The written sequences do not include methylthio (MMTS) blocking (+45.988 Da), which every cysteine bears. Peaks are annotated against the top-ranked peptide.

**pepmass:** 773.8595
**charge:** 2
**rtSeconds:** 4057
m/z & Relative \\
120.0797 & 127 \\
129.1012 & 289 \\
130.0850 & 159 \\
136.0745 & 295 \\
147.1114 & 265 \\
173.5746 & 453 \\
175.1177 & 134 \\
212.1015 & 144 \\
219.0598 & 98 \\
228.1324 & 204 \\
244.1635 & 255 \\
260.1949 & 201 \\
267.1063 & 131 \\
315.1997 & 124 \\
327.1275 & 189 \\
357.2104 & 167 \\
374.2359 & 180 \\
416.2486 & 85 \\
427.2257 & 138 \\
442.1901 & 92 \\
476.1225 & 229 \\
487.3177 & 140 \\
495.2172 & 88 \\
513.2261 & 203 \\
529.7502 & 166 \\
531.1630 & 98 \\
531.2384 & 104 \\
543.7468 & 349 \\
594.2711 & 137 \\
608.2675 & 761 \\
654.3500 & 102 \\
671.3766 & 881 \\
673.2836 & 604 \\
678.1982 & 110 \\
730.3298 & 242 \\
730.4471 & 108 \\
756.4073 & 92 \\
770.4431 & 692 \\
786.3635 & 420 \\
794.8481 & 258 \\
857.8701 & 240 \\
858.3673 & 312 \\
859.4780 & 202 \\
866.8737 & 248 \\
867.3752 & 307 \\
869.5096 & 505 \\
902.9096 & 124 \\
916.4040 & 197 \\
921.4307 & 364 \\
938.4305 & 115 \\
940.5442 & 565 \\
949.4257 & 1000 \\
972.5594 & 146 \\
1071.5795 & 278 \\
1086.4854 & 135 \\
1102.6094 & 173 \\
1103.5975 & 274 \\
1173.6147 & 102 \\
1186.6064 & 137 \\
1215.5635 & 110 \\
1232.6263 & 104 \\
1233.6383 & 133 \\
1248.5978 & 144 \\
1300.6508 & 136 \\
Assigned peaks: 671.3766 (y6), 770.4431 (y7), 940.5442 (y9), 869.5096 (y8), 1071.5795 (y10), 476.1225 (b4), 327.1275 (int PND), 1186.6064 (y11), 1300.6508 (y12), 175.1177 (y1), 678.1982 (b6), 654.3500 (y6-NH3), 219.0598 (a2)
Hits: {"CPNDMAVVPITANR": "near certain"}
Theoretical neutral mass: 1545.7102 Da
Precursor error: -3.7 ppm
Backbone bonds with an ion: 8 of 13
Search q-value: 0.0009

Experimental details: The sample was taken from Mus musculus. Enzyme used for proteolysis: trypsin. The peptide ions were fragmented by HCD; the mass spectrometer was Orbitrap Fusion ETD.